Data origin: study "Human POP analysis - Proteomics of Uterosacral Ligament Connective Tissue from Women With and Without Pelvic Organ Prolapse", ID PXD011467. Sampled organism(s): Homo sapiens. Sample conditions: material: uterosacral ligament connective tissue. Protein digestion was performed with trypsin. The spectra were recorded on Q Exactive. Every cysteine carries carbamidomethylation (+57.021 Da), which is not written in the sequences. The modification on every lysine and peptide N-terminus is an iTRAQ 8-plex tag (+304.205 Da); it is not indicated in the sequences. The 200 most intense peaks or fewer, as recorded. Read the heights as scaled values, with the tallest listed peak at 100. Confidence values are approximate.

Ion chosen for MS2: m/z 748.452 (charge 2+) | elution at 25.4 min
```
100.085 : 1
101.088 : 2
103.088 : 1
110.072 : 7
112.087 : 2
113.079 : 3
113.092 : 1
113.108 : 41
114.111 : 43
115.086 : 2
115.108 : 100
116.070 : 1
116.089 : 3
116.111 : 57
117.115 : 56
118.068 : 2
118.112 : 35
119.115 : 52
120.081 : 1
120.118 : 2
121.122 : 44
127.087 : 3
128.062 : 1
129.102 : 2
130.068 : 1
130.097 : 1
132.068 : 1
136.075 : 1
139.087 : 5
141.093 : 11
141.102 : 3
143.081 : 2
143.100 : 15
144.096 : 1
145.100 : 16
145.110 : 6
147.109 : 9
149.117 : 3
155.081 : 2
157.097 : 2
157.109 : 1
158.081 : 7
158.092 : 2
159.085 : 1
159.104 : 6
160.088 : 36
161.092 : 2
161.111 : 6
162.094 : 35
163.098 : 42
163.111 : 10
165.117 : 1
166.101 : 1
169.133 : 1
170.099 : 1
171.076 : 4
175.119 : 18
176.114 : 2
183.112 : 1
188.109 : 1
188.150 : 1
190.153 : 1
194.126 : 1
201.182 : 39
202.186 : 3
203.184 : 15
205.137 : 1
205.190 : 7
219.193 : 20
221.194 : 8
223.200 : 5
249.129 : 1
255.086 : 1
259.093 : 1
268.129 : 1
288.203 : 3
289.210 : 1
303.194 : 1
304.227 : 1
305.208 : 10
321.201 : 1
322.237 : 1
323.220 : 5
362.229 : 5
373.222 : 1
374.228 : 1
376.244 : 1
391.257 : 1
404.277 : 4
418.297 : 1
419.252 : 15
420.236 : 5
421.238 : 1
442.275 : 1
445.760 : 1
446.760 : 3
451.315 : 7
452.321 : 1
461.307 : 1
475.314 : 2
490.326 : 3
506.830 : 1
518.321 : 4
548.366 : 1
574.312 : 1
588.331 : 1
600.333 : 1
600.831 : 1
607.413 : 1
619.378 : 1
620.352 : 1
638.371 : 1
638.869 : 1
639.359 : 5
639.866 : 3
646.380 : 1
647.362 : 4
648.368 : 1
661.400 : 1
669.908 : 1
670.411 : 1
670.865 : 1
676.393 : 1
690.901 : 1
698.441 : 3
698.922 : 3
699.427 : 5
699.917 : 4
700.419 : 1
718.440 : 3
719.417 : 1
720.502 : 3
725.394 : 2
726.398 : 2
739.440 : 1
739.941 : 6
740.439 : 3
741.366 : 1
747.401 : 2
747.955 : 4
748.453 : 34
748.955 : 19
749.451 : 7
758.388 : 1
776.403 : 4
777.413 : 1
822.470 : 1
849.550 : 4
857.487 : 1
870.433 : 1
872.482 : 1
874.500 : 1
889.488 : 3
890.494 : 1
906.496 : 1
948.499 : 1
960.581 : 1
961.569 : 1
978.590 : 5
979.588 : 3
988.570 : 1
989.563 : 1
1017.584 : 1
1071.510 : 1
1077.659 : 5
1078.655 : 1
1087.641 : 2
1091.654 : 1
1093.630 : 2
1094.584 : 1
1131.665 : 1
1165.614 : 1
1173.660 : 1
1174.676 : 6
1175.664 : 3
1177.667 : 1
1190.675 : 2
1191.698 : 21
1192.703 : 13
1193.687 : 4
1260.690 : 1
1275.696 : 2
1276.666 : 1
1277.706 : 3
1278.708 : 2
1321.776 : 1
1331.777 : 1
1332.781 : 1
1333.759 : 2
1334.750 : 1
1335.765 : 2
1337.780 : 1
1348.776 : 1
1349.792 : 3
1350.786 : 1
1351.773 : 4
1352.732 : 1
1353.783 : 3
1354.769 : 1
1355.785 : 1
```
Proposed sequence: NVEELKR, highly likely
Calculated mass: 1494.8980 Da
Cleavages seen: 6 of 6
Measured neutral mass: 1494.889 Da
Order taken from the database: none
Fragment annotation:
* 115.108 = tag reporter
* 116.111 = tag reporter
* 117.115 = tag reporter
* 119.115 = tag reporter
* 121.122 = tag reporter
* 114.111 = tag reporter
* 113.108 = tag reporter
* 118.112 = tag reporter
* 748.453 = parent²⁺
* 748.955 = parent²⁺+i
* 175.119 = y1
* 419.252 = b1
* 749.451 = parent²⁺+2i
* 739.941 = parent-NH3²⁺
* 1077.659 = y6
* 978.590 = y5
* 647.362 = b3
* 518.321 = b2
* 776.403 = b4
* 849.550 = y4
* 740.439 = parent-NH3²⁺+i
* 490.326 = a2
* 720.502 = y3
* 889.488 = b5
* 979.588 = y5+i
* 112.087 = R-NH3 immonium
* 158.092 = y1-NH3
* 120.118 = tag reporter
* 391.257 = a1
* 157.109 = y1-H2O
* 758.388 = b4-H2O
* 607.413 = y2
* 1078.655 = y6+i
* 960.581 = y5-H2O
* 1321.776 = b6
* 961.569 = y5-NH3
* 890.494 = b5+i
* 661.400 = b6²⁺
* 648.368 = b3+i
* 113.092 = R-NH3 immonium+i
* 777.413 = b4+i
* 739.440 = parent-H2O²⁺
* 619.378 = a3